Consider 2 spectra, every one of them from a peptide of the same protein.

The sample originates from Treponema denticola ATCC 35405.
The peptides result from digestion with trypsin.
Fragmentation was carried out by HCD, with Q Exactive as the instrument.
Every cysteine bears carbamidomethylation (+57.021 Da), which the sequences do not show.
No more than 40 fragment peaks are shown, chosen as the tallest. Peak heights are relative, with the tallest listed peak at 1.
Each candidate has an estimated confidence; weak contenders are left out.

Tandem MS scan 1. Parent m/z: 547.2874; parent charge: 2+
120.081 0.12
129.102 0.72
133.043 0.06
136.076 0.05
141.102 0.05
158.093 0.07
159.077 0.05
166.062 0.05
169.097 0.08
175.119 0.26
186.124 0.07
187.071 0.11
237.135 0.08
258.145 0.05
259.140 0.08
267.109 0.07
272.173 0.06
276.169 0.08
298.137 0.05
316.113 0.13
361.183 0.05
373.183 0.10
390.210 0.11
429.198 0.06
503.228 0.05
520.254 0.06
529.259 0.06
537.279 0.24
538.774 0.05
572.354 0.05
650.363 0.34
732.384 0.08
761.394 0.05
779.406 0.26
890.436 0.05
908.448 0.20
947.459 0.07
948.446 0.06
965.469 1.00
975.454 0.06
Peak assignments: [(965.469, "y8"), (650.363, "y5"), (175.119, "y1"), (779.406, "y6"), (537.279, "y4"), (908.448, "y7"), (316.113, "GEE internal"), (120.081, "immonium F"), (390.210, "y3"), (187.071, "GE internal"), (373.183, "y3-17"), (169.097, "b2-17"), (259.140, "y2-17"), (276.169, "y2"), (947.459, "y8-18"), (186.124, "b2"), (158.093, "y1-17"), (429.198, "GEEL internal"), (520.254, "y4-17"), (948.446, "y8-17"), (159.077, "GE-28 internal"), (761.394, "y6-18"), (298.137, "b3-17"), (538.774, "parent-17^2+"), (890.436, "y7-18")]
Peptide call: KGEELFNTR [0.99]

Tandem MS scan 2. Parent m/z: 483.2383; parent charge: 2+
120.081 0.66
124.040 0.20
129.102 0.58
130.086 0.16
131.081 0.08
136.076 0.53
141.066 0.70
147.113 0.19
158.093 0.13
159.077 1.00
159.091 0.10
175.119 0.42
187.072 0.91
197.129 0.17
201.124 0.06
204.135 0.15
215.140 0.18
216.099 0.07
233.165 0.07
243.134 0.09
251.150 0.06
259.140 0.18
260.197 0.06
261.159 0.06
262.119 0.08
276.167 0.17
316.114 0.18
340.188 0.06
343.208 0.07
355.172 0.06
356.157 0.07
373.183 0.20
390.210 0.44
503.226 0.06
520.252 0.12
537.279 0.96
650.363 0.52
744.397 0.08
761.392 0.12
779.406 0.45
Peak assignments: [(159.077, "a2"), (537.279, "y4"), (187.072, "b2"), (120.081, "immonium F"), (650.363, "y5"), (779.406, "y6"), (390.210, "y3"), (175.119, "y1"), (373.183, "y3-17"), (215.140, "EL-28 internal"), (259.140, "y2-17"), (316.114, "b3"), (276.167, "y2"), (158.093, "y1-17"), (520.252, "y4-17"), (761.392, "y6-18"), (243.134, "EL internal"), (262.119, "FN internal"), (233.165, "LF-28 internal"), (216.099, "NT internal"), (261.159, "LF internal")]
Peptide call: GEELFNTR [0.99]

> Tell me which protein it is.
Elongation factor G 2 (fusA2, Q73NV3).

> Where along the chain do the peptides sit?
KGEELFNTR (335-343), GEELFNTR (336-343).

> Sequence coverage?
The peptides cover 9 of the 695 residues, i.e. 1%.